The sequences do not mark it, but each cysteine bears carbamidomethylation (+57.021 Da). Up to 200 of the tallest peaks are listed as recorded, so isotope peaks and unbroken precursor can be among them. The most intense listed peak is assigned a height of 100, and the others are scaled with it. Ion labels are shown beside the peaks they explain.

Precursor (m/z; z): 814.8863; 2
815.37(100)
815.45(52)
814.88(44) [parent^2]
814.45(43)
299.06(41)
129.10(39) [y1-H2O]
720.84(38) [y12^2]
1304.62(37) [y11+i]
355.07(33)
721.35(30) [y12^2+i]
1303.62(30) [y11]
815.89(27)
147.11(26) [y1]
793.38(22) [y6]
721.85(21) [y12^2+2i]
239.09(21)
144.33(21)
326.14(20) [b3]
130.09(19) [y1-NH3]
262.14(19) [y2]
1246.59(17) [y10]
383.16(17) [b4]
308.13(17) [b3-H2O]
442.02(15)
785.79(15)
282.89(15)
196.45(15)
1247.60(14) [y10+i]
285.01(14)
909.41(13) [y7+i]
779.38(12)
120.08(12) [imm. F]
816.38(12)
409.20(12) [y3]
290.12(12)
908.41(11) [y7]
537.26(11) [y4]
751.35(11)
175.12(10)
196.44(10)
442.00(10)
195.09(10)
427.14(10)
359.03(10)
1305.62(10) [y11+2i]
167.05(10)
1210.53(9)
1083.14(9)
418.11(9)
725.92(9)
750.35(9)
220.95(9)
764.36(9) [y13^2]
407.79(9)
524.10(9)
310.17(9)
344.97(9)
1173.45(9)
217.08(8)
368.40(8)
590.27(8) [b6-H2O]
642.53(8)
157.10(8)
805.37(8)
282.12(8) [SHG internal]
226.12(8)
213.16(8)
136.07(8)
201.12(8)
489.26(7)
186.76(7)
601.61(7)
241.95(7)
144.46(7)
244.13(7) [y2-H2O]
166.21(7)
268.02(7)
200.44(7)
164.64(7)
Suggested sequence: TSHGPQIDQQQFDK
Assignment confidence: very high, 99%
Could also be: nothing close
Theoretical neutral mass: 1627.7590 Da
Precursor mass error: -0.6 ppm
Share of listed intensity explained: 40%
Bonds covered: 10 of 13
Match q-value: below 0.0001
Measured neutral mass: 1627.758 Da

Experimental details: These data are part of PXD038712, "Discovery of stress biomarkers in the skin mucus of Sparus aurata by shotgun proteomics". Sample: Sparus aurata. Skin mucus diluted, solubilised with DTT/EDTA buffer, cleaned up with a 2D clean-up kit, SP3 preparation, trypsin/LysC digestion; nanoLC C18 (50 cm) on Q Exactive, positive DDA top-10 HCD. The sample: material: skin mucus; treatment: hypoxia. enzyme=trypsin. Data were collected on Q Exactive.